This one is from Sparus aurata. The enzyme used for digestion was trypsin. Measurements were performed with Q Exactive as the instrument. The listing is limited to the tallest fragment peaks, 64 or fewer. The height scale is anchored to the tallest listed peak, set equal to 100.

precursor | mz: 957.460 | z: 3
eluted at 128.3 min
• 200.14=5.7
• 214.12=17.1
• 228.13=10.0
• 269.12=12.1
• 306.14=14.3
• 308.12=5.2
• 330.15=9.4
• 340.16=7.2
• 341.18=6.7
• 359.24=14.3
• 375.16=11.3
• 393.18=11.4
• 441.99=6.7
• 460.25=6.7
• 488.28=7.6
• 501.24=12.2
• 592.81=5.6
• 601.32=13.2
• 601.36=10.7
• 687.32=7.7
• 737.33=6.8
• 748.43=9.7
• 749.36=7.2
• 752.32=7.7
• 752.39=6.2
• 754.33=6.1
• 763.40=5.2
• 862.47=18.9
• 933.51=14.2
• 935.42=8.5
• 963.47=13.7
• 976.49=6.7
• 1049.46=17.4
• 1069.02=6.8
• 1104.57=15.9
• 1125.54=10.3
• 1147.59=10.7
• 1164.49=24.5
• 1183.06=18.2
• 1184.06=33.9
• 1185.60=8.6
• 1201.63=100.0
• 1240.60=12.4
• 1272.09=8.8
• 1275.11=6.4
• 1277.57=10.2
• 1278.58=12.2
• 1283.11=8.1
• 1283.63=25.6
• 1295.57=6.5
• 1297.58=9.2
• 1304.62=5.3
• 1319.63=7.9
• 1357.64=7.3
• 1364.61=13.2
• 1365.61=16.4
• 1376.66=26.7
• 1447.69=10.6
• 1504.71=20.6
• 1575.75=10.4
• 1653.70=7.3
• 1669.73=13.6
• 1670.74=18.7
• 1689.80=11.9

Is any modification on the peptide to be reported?
Negative.

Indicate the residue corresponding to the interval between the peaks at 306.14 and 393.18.
The residue matching the gap of 87.04 is serine (S), residue mass 87.03.

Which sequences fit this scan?
TGFSLDNGELRNYSDPGNANFLEAIR
Probability: 99%
Alternatives: none close

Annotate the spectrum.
[(359.24, "y3 +AIR"), (488.28, "y4 +E"), (601.36, "y5 +L"), (748.43, "y6 +F"), (862.47, "y7 +N"), (933.51, "y8 +A"), (1104.57, "y10 +GN"), (1201.63, "y11 +P"), (601.32, "y11^2"), (1125.54, "y20^2"), (1183.06, "y21^2 +D"), (1283.11, "y23^2 +SL"), (306.14, "b3 +TGF"), (393.18, "b4 +S"), (1304.62, "b12"), (1669.73, "b15 +YSD"), (592.81, "y11-17^2"), (1376.66, "y25-17^2"), (375.16, "b4-18"), (269.12, "int. PGN"), (340.16, "int. PGNA"), (1670.74, "b15 13C")]

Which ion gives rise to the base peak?
Peak at m/z 1201.63, assigned y11: the last 11 residues (PGNANFLEAIR), charge 1+.

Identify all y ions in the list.
y3, y4, y5, y6, y7, y8, y10, y11, y20, y21 and y23.

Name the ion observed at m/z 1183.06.
The peak at m/z 1183.06 belongs to y21^2, i.e. the last 21 residues (DNGELRNYSDPGNANFLEAIR), charge 2+.

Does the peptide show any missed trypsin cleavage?
Missed cleavages: 1; C-terminal to R11.